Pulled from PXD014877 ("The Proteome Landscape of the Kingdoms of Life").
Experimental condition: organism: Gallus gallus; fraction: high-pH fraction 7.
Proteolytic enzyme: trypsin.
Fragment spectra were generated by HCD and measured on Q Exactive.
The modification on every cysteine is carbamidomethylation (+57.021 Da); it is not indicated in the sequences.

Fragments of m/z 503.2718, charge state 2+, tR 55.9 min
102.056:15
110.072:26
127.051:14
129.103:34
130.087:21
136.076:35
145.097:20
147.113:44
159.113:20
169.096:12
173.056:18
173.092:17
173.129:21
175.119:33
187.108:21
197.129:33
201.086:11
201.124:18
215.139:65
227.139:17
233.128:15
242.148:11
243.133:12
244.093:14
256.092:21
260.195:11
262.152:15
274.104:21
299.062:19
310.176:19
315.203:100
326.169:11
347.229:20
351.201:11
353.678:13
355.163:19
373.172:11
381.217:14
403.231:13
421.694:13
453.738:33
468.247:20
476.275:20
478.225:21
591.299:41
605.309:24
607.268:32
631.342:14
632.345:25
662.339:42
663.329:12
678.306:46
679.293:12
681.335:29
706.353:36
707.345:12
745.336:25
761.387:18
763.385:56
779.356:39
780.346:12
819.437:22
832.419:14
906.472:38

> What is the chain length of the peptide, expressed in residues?
9 residues in total.

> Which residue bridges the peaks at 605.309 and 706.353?
With a residue mass of 101.048, threonine (T) matches the gap of 101.044.

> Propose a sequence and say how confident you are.
#1 VSLTHSFSK 0.99

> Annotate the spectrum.
immonium H = 110.072, y1-H2O = 129.103, y1-NH3 = 130.087, y1 = 147.113, a2 = 159.113, b2-H2O = 169.096, b2 = 187.108, y6 2+ = 353.678, y3 = 381.217, y8 2+ = 453.738, y4 = 468.247, y5 = 605.309, y6 = 706.353, y7 = 819.437, y8 = 906.472

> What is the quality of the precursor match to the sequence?
The calculated value is m/z 503.2718, and the resulting error is 0.0 ppm.

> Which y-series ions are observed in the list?
y1, y3, y4, y5, y6, y7 and y8.

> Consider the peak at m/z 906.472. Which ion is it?
The peak at m/z 906.472 is y8: the last 8 residues (SLTHSFSK), charge 1+.

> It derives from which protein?
Disco interacting B (DIP2B, A0A3Q2U035, Gallus gallus), residues 1288 to 1296.